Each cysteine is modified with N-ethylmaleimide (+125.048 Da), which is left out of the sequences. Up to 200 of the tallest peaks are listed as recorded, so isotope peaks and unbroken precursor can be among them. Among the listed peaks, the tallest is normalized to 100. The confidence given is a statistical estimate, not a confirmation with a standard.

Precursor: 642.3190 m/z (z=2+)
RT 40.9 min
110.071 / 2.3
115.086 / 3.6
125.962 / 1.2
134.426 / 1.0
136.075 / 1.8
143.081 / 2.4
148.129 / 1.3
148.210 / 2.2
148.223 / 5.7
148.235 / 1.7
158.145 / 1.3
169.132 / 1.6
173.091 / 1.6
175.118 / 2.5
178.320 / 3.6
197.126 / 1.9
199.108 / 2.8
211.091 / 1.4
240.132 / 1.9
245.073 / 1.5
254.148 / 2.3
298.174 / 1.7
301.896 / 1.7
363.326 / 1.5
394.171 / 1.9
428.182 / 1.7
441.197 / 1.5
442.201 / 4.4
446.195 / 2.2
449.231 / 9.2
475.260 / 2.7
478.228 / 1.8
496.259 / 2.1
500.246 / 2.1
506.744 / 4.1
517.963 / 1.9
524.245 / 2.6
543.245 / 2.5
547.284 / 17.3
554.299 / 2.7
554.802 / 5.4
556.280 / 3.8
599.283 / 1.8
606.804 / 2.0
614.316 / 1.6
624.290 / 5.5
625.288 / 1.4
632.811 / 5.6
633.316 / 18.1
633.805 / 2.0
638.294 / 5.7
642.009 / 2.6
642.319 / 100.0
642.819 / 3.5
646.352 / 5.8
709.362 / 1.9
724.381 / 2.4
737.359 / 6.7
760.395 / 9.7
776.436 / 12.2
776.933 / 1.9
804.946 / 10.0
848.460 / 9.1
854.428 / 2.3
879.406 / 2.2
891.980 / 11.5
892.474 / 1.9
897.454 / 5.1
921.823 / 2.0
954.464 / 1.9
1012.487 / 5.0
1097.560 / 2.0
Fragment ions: 642.319 = precursor++ | 633.316 = precursor-H2O++ | 547.284 = y_5+ | 760.395 = y_7+ | 449.231 = y_8++ | 737.359 = b_7+ | 646.352 = y_6+ | 638.294 = b_6+ | 897.454 = y_8+ | 1012.487 = y_9+ | 506.744 = y_9++ | 556.280 = y_10++ | 642.819 = precursor++ iso1 | 199.108 = int PT | 524.245 = b_5+ | 175.118 = y_1+ | 110.071 = H immonium | 254.148 = b_3-H2O+ | 633.805 = precursor-NH3++ | 606.804 = y_11++ | 709.362 = a_7+ | 298.174 = int VPT | 173.091 = b_2+
Proposed peptide: ATVDHNVPTSSR
Conf.: almost certain
Modified residues: none
Elemental formula: C52H86N18O20
Calculated monoisotopic mass: 1282.6266 Da
Error: -2.4 ppm
Matched intensity: 59%
Cleavages seen: 8 of 11
Neutral mass: 1282.623 Da
Specificity: one end was not made by the enzyme

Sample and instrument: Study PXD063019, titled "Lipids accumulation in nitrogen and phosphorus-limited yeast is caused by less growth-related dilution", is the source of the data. Species listed for the study: Yarrowia lipolytica and Rhodotorula toruloides. Recorded for this sample: strain: IFO0880; material: cells; method: label-free data-dependent acquisition, Orbitrap Fusion Lumos. The peptides result from digestion with trypsin. The technique used to fragment the peptides was HCD.